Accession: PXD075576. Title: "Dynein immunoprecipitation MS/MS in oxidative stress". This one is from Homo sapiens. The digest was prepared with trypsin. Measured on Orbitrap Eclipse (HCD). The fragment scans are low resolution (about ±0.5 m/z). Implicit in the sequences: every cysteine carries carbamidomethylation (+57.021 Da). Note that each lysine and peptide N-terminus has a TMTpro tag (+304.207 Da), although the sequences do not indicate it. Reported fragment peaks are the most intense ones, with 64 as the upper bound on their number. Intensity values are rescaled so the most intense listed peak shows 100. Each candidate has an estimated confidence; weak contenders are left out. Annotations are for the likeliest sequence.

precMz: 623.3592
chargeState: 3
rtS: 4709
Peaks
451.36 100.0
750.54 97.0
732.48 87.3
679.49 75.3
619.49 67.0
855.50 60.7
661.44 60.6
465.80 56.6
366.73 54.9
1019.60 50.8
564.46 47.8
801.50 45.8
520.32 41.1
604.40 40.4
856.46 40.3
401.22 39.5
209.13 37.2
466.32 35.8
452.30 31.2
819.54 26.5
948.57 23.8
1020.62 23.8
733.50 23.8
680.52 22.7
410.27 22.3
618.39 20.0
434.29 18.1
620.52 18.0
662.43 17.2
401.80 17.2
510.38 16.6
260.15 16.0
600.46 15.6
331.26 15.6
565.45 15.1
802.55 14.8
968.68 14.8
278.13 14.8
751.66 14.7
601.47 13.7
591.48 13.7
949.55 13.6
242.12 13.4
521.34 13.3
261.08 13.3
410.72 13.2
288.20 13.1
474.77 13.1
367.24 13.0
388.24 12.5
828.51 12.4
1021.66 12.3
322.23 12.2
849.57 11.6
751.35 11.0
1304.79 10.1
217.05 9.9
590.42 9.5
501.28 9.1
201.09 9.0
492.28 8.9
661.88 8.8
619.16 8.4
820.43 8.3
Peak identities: 401.22 b6-18^2, 410.27 b6^2, 434.29 b1, 451.36 y1, 452.30 y1 iso1, 465.80 b7-18^2, 474.77 b7^2, 501.28 b8-18^2, 510.38 b8^2, 564.46 y2, 565.45 y2 iso1, 604.40 b3 or y9^2, 661.44 b4, 679.49 y3, 680.52 y3 iso1, 732.48 b5, 750.54 y4, 751.35 y4 iso1, 801.50 b6-18, 802.55 b6-18 iso1, 819.54 b6, 820.43 b6 iso1, 849.57 y5, 948.57 b7, 949.55 b7 iso1, 1019.60 b8, 1020.62 b8 iso1, 1304.79 b11
First choice: EGLGASEAVADIK (very high)
Modified residues: only the fixed ones
Calculated mass: 1867.0548 Da
Matched intensity: 57%
Bond coverage: 10 of 12
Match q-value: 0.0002
Residues the ladder does not order: G2-G4